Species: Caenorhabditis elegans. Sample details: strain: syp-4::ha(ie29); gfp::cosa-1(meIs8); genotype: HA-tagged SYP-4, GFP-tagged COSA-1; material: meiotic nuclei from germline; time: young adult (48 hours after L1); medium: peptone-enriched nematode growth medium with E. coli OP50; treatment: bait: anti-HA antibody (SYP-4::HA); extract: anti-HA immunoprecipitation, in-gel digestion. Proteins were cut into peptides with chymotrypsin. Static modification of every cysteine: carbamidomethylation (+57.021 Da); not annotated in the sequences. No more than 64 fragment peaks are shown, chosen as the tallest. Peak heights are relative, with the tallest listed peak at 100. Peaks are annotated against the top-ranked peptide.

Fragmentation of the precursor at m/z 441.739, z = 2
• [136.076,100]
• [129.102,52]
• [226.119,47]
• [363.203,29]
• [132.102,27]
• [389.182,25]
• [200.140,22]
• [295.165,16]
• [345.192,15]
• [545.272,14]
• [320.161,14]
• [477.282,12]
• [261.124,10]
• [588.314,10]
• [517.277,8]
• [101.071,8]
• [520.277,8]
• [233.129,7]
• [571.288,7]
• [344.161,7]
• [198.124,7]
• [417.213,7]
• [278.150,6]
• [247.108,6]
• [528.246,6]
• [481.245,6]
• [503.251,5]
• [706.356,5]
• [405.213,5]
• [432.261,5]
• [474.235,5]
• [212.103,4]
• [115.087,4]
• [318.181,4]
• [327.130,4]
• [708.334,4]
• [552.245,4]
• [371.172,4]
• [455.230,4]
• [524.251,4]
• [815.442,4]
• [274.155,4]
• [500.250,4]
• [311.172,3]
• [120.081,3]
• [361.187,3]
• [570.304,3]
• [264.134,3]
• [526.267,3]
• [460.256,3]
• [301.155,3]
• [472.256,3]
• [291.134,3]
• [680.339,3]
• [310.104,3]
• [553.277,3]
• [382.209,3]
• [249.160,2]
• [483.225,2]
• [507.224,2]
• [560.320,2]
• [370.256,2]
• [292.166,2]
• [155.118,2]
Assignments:
m/z 132.102: y1 +L
m/z 295.165: y2 +Y
m/z 520.277: y4 +PQ
m/z 200.140: b2 +AK
m/z 363.203: b3 +Y
m/z 460.256: b4 +P
m/z 588.314: b5 +Q
m/z 405.213: y3-H2O
m/z 503.251: y4-NH3
m/z 345.192: b3-H2O
m/z 570.304: b5-H2O
m/z 571.288: b5-NH3
m/z 432.261: a4
m/z 560.320: a5
m/z 198.124: internal PQ-CO
m/z 226.119: internal PQ
m/z 233.129: internal YP-CO
m/z 261.124: internal YP
m/z 292.166: internal KY
m/z 389.182: internal YPQ
m/z 517.277: internal KYPQ
m/z 552.245: internal YPQY
m/z 101.071: Imm-Q
m/z 136.076: Imm-Y
Best candidate: AKYPQYL
Probability correct: 75%
Not ruled out: KAYPQYI 25%
More than one peptide fits the precursor and some of the fragments.
Measured neutral mass: 881.463 Da